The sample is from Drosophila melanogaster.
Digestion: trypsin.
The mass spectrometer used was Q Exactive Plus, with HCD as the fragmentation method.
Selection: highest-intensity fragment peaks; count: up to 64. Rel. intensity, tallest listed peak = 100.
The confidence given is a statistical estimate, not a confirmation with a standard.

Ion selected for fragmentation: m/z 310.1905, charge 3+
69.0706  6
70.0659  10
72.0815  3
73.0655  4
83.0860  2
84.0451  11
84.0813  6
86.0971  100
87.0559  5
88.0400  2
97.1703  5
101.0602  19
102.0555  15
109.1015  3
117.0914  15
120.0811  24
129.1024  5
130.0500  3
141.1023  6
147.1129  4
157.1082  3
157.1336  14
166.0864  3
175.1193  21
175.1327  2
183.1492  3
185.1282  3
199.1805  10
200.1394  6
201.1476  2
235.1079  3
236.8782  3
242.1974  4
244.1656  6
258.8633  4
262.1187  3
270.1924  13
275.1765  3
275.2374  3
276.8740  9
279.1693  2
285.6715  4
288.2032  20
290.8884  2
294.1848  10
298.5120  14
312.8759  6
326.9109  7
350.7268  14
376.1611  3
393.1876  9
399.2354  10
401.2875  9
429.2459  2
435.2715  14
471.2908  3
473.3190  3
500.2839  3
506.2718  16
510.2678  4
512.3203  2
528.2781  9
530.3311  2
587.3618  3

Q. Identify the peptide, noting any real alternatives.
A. RLEELLR
Match confidence: 95%
Other possibilities: none found

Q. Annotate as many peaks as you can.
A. 84.05 immonium E-18, 86.10 immonium L/I, 102.06 immonium E, 157.11 y1-18, 175.12 y1, 201.15 y3^2, 242.20 a2, 270.19 b2, 288.20 y2, 399.24 b3, 401.29 y3, 500.28 a4, 510.27 b4-18, 512.32 y4-18, 528.28 b4, 530.33 y4